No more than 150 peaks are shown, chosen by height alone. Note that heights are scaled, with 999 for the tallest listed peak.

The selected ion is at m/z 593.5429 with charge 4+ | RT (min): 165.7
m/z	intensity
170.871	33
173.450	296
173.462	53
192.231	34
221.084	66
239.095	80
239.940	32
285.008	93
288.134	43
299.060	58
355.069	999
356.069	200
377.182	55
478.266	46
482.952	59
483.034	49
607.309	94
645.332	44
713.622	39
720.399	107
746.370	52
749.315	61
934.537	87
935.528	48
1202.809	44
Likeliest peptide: ASFAEDQLADNFQTLIEAIM[Oxidation]K
How sure: 90%
Mods: oxidation on M20; Calculated mass: 2370.1413 Da; Bond coverage: 6 of 20; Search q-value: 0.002
Interpreted peaks:
288.134: b3-H2O
377.182: b4
478.266: y4
607.309: y5
720.399: y6
746.370: y13-H2O^2
749.315: b7
934.537: y8

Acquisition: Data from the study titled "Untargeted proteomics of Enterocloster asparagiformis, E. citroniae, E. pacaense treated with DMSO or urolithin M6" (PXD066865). The sample: material: cell lysate; treatment: vehicle (DMSO); time: 4 h. The digestion used trypsin. Source instrument: Orbitrap Fusion.